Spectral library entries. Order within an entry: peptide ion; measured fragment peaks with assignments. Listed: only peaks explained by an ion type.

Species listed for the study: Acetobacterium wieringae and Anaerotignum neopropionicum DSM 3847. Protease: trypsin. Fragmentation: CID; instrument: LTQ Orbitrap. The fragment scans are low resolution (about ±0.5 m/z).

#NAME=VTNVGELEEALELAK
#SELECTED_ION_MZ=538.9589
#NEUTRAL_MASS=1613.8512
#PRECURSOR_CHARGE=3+
| Mass | I | assignment |
| ----- | ----- | ----- |
| 218.17 | 169 | y2 |
| 315.10 | 107 | b3 |
| 331.35 | 87 | y3 |
| 414.17 | 230 | b4 |
| 422.15 | 181 | b8++ |
| 460.18 | 305 | y4 |
| 521.94 | 222 | b10++ |
| 573.47 | 175 | y5 |
| 600.43 | 329 | b6 |
| 644.53 | 1000 | y6 |
| 734.86 | 529 | b14++ |
| 773.70 | 154 | y7 |
| 842.72 | 381 | b8 |
Conf.: secure

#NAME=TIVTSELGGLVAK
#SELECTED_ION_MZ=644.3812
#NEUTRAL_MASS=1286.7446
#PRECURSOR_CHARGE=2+
| Mass | I | assignment |
| ----- | ----- | ----- |
| 187.12 | 102 | a2 |
| 215.00 | 106 | b2 |
| 218.23 | 36 | y2 |
| 314.02 | 64 | b3 |
| 317.28 | 91 | y3 |
| 415.28 | 78 | b4 |
| 430.15 | 81 | y4 |
| 484.33 | 50 | b5-H2O |
| 487.46 | 196 | y5 |
| 502.23 | 24 | b5 |
| 537.37 | 135 | y11++ |
| 544.32 | 444 | y6 |
| 613.37 | 46 | b6-H2O |
| 631.20 | 104 | b6 |
| 632.30 | 26 | b6 iso1 |
| 635.33 | 293 | parent-H2O++ |
| 657.54 | 198 | y7 |
| 726.30 | 151 | b7-H2O |
| 744.36 | 287 | b7 |
| 783.27 | 65 | b8-H2O |
| 786.47 | 159 | y8 |
| 801.54 | 141 | b8 |
| 840.33 | 32 | b9-H2O |
| 855.58 | 39 | y9-H2O |
| 858.59 | 76 | b9 |
| 873.52 | 345 | y9 |
| 953.36 | 149 | b10-H2O |
| 956.63 | 45 | y10-H2O |
| 971.30 | 191 | b10 |
| 974.51 | 675 | y10 |
| 1052.59 | 97 | b11-H2O |
| 1073.42 | 1000 | y11 |
| 1123.48 | 89 | b12-H2O |
| 1141.38 | 174 | b12 |
Conf.: secure

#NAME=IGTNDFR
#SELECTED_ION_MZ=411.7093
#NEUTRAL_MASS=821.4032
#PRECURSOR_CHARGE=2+
| Mass | I | assignment |
| ----- | ----- | ----- |
| 171.12 | 17 | b2 |
| 317.71 | 54 | y5-H2O++ |
| 322.19 | 214 | y2 |
| 326.70 | 22 | y5++ |
| 402.76 | 1000 | parent-H2O++ |
| 437.30 | 15 | y3 |
| 483.26 | 62 | b5-H2O |
| 484.11 | 11 | b5-H2O iso1 |
| 501.25 | 97 | b5 |
| 551.34 | 37 | y4 |
| 652.40 | 117 | y5 |
| 691.37 | 36 | y6-H2O |
| 709.38 | 109 | y6 |
Conf.: secure